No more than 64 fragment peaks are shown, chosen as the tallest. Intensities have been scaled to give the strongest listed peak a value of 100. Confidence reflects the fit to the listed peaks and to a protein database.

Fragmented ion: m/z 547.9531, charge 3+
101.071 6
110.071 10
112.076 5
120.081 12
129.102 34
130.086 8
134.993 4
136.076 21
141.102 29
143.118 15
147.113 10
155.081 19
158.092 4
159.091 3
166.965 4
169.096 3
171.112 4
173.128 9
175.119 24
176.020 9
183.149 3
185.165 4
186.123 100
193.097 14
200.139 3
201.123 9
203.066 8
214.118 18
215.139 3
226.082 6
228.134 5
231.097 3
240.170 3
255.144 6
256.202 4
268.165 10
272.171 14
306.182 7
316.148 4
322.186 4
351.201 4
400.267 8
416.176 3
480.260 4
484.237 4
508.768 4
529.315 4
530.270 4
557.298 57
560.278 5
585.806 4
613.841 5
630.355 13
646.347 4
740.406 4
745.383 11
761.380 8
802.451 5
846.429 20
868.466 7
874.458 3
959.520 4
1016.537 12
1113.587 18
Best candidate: [+57.0215]-GVSDLPGLTDTEKPR
How sure: 70%
Other possibilities: anything else, probability 30%
Ions assigned:
internal GL-CO: 143.118
internal PG: 155.081
y1-NH3: 158.092
internal GL: 171.112
y1: 175.119
a2: 186.123
internal SD: 203.066
b2: 214.118
internal LT: 215.139
internal TE: 231.097
y2-NH3: 255.144
internal LPG: 268.165
y2: 272.171
internal SDL: 316.148
y3: 400.267
b4: 416.176
y8++: 480.260
internal PGLTD: 484.237
y9++: 508.768
y10++: 557.298
y11++: 613.841
y5: 630.355
y6: 745.383
y7: 846.429
y8: 959.520
y9: 1016.537
y10: 1113.587

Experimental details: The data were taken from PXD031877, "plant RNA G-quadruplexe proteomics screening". Sample: Arabidopsis thaliana. Proteomics screen to find RNA G-quadruplex (rG4) binding proteins in Arabidopsis thaliana. Biotinylated rG4 bait or single-stranded RNA (for comparison) was used to pull down proteins from seedling lysate, with two biological repeats per bait. Enzymatic digestion was performed using trypsin. Which instrument? Q Exactive HF-X.